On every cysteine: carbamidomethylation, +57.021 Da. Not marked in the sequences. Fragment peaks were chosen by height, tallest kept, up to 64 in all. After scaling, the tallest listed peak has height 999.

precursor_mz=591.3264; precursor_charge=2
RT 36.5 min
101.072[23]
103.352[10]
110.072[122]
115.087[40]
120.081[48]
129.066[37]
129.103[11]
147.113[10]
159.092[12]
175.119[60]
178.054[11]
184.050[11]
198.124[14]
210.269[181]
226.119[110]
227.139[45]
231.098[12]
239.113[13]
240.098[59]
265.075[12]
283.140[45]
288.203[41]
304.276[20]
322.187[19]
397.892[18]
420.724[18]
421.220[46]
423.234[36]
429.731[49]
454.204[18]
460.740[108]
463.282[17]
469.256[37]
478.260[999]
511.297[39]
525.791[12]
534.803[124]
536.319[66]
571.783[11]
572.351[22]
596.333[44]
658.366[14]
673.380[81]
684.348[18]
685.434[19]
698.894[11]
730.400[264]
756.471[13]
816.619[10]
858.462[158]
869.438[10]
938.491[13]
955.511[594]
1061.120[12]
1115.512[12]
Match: [+42.0106]-ALPQGHLTFR - 99%
Modifications: acetylation on the N-terminus | Precursor mass error: +2.5 ppm | Precursor neutral mass: 1180.638 Da | Residues the ladder does not order: none
Peak annotations:
  101.07 Q immonium
  110.07 H immonium
  120.08 F immonium
  175.12 y1
  198.12 PQ-28 internal
  226.12 PQ internal
  227.14 b2
  283.14 PQG internal
  322.19 y2
  420.72 y7-18^2+
  421.22 y7-17^2+
  423.23 y3
  429.73 y7^2+
  469.26 y8-18^2+
  478.26 y8^2+
  525.79 y9-18^2+
  534.80 y9^2+
  536.32 y4
  673.38 y5
  730.40 y6
  858.46 y7
  938.49 y8-17
  955.51 y8

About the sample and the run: The sample was prepared from Homo sapiens. Recorded for this sample: strain: U2OS; material: cells; method: Q Exactive HF; fraction: F5. The data were collected using HCD fragmentation.